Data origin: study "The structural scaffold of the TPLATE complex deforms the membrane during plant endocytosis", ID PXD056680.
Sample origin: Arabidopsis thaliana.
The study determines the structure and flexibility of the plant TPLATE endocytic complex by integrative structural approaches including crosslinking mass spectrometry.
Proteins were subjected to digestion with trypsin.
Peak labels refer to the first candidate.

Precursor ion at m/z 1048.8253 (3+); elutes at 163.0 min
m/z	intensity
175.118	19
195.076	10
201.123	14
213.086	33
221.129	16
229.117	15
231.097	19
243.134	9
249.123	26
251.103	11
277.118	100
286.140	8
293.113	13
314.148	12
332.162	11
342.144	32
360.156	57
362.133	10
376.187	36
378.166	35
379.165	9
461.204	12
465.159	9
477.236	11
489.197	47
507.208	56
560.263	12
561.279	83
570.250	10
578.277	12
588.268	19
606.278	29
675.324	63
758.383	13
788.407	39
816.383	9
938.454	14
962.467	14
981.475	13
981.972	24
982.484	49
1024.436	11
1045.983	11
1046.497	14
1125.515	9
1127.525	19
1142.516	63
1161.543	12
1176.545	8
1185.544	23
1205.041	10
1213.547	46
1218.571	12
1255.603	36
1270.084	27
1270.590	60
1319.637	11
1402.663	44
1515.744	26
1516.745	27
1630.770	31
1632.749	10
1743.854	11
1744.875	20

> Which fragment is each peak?
m/z 175.118: y(1) +R
m/z 561.279: y(5)
m/z 675.324: y(6) +N
m/z 788.407: y(7) +L
m/z 982.484: y(8) +H(+57.02)
m/z 1142.516: y(9) +C(+57.02)
m/z 1255.603: y(10) +I
m/z 1402.663: y(11) +F
m/z 1515.744: y(12) +L
m/z 758.383: y(12)^2
m/z 1630.770: y(13) +D
m/z 1743.854: y(14) +L
m/z 981.475: y(16)^2 +SM
m/z 1045.983: y(17)^2 +E
m/z 1127.525: y(18)^2 +Y
m/z 1213.547: y(20)^2 +GD
m/z 1270.084: y(21)^2 +I
m/z 1319.637: y(22)^2 +V
m/z 231.097: b(2) +ET
m/z 378.166: b(3) +F
m/z 507.208: b(4) +E
m/z 606.278: b(5) +V
m/z 1205.041: y(20)-17^2
m/z 213.086: b(2)-18
m/z 360.156: b(3)-18
m/z 489.197: b(4)-18
m/z 588.268: b(5)-18
m/z 578.277: a(5)
m/z 201.123: EV-28 internal
m/z 221.129: TF-28 internal
m/z 229.117: EV internal
m/z 249.123: TF internal
m/z 277.118: FE internal
m/z 286.140: IGD internal
m/z 293.113: YE internal
m/z 332.162: SML internal
m/z 376.187: FEV internal
m/z 461.204: ESML internal
m/z 465.159: GDYE internal
m/z 477.236: TFEV internal
m/z 981.972: y(16)^2 13C
m/z 1270.590: y(21)^2 13C
m/z 1516.745: y(12) 13C

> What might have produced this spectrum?
- ETFEVIGDYESMLDLFIC(+57.02)H(+57.02)LNPSAMR	90%